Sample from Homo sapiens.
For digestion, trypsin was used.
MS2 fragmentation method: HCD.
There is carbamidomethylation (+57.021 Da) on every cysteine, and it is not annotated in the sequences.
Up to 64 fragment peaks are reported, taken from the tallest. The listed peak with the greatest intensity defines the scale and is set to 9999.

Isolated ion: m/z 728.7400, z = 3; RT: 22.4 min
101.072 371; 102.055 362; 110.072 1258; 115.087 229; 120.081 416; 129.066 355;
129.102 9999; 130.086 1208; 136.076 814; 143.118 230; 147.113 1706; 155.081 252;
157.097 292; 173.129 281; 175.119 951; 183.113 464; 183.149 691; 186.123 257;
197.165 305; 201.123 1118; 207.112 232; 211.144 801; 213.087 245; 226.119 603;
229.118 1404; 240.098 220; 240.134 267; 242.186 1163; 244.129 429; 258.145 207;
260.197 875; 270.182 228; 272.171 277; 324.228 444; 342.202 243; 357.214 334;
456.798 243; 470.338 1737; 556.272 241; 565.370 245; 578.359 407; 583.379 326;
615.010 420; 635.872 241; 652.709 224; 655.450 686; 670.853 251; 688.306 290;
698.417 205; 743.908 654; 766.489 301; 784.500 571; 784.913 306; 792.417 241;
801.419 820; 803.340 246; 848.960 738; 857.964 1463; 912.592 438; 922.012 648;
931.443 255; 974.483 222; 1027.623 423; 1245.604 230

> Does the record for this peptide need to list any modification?
Negative.

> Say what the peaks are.
102.055: E immonium; 129.102: y1-H2O; 130.086: y1-NH3; 147.113: y1; 201.123: a2; 229.118: b2; 242.186: y2-H2O; 260.197: y2; 324.228: PLL internal; 342.202: b3; 357.214: DIK internal; 456.798: y8++; 470.338: y4; 565.370: b5-H2O; 578.359: y10++; 583.379: b5; 615.010: y16+++; 635.872: y11++; 652.709: y17+++; 655.450: y6; 743.908: y13++; 766.489: y7-H2O; 784.500: y7; 792.417: y14-H2O++; 801.419: y14++; 848.960: y15-H2O++; 857.964: y15++; 912.592: y8; 922.012: y16++; 1027.623: y9

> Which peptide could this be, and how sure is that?
LDIKLDSEDKDKEGKPLLK
Posterior probability: 99%